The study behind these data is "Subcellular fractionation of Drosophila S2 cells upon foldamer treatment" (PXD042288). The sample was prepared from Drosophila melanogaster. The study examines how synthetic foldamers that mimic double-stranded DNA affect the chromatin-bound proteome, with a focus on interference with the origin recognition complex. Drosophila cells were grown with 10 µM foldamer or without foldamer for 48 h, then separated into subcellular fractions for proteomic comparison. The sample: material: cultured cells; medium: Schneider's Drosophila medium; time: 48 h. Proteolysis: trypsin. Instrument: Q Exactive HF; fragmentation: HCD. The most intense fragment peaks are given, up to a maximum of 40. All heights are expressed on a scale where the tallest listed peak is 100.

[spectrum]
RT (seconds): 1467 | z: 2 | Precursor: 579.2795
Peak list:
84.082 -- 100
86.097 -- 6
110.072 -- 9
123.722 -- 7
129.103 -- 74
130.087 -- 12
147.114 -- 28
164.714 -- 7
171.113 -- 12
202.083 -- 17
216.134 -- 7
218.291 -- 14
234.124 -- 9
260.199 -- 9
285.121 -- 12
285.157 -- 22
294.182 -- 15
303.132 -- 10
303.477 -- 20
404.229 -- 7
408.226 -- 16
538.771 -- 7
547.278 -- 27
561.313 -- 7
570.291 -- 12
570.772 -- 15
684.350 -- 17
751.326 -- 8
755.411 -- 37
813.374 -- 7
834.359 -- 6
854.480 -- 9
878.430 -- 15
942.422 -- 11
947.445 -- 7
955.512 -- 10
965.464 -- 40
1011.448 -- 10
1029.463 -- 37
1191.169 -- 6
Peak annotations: 147.114 -> y1 +K, 260.199 -> y2 +L, 570.291 -> y4 +YM[Oxidation], 684.350 -> y5 +N, 813.374 -> y6 +E, 942.422 -> y7 +E, 1029.463 -> y8 +S, 216.134 -> b2 +KS, 751.326 -> b6, 1011.448 -> b8 +M[Oxidation]L, 129.103 -> y1-18, 130.087 -> y1-17, 878.430 -> y7-64, 965.464 -> y8-64, 834.359 -> b7-64, 947.445 -> b8-64, 547.278 -> prec-64^2, 570.772 -> prec-17^2, 84.082 -> imm. K-17, 86.097 -> imm. L/I
Match: KSEENYM[Oxidation]LK
Conf.: very high
Modifications: oxidation on M7; Molecular formula: C49H80N12O18S; Monoisotopic mass: 1156.5434 Da; Error: +0.9 ppm; Measured neutral mass: 1156.544 Da; Order not fixed by the main ion series: none